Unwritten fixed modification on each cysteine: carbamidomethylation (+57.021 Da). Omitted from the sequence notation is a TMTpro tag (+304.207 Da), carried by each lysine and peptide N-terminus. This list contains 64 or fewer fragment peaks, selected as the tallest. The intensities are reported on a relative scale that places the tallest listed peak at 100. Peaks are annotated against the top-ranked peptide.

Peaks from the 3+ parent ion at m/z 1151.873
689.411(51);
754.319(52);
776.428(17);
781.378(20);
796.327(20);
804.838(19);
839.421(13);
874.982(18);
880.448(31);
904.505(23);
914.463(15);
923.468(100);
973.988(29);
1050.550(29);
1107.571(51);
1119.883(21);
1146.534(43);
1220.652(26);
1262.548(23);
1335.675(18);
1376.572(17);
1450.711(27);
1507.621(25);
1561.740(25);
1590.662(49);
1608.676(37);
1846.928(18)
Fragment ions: 880.448 [y6], 1050.550 [y8 +GI], 1107.571 [y9 +G], 1220.652 [y10 +L], 1335.675 [y11 +D], 1450.711 [y12 +D], 839.421 [y14 2+ +VQ], 923.468 [y16 2+ +PA], 973.988 [y17 2+ +T], 776.428 [b5], 1262.548 [b8 +QY[Phospho]D], 1376.572 [b9 +N], 1507.621 [b10 +M], 1608.676 [b11 +T], 1561.740 [y13-NH3], 781.378 [y13-NH3 2+], 914.463 [y16-H2O 2+], 1590.662 [b11-H2O]
Likeliest peptide: GPVMSQY[Phospho]DNMTPAVQDDLGGIY[Phospho]VIHLR
Match confidence: 98%
Could also be: none
Modified residues: phosphorylation on Y7 and phosphorylation on Y22
Chemical formula: C139[13C]7H232N36[15N]2O50P2S2
Monoisotopic mass: 3452.5872 Da
Cleavages seen: 12 of 26
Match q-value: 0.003
Source protein: Rho GTPase-activating protein 32 (ARHGAP32, A7KAX9)
Residues: 1767-1793
Organism: Homo sapiens

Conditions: Sample organism: Homo sapiens. Phosphoproteomics study of how lung adenocarcinoma cells with ROS1 fusions adapt their signalling shortly after ALK/ROS1 kinase inhibition, focusing on Mig6 and EGFR feedback. Patient-derived ROS1 fusion cells (Cuto28) were treated with DMSO, afatinib, crizotinib or entrectinib, alone or combined with afatinib, in triplicate. The samples were TMT-multiplexed with a pooled boosting channel and profiled for tyrosine and global phosphorylation. Recorded for this sample: strain: Cuto28 (ROS1 fusion lung adenocarcinoma cell line); material: cells. Proteins were proteolysed with trypsin. The peptides were measured on Q Exactive.